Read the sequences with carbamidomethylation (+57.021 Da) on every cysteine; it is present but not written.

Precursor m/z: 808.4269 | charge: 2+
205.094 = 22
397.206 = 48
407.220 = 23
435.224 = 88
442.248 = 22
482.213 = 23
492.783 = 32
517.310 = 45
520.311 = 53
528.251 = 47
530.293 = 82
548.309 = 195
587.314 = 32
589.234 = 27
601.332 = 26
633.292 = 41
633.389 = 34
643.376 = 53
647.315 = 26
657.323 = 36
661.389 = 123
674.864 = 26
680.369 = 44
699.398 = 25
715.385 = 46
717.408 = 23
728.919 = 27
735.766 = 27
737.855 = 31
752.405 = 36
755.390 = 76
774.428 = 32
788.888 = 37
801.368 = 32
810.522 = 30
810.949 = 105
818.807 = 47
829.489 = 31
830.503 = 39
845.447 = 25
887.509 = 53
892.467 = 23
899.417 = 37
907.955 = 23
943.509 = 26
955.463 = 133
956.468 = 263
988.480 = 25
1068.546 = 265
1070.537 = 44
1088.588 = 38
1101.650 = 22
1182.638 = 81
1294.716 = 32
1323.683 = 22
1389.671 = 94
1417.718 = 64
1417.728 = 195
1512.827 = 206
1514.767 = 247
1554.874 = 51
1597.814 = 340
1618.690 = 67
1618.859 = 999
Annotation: 517.31 is y4, 680.37 is y5 +Y, 955.46 is y8 +GM(+15.99)A, 1068.55 is y9 +I, 1294.72 is y11 +LI, 435.22 is b4, 548.31 is b5 +I, 661.39 is b6 +I, 674.86 is y12-NH3++, 530.29 is b5-H2O, 643.38 is b6-H2O, 520.31 is a5
Best candidate: YSALIIGM(+15.99)AYGAK(+86.04)R
Probability correct: 0.40

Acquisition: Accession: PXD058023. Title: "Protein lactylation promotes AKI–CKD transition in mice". The biological material was derived from Mus musculus. The sample was digested using trypsin. Instrument used: timsTOF Pro. These are deconvoluted peaks, so an ion of higher charge, the precursor included, can appear at its 1+ m/z.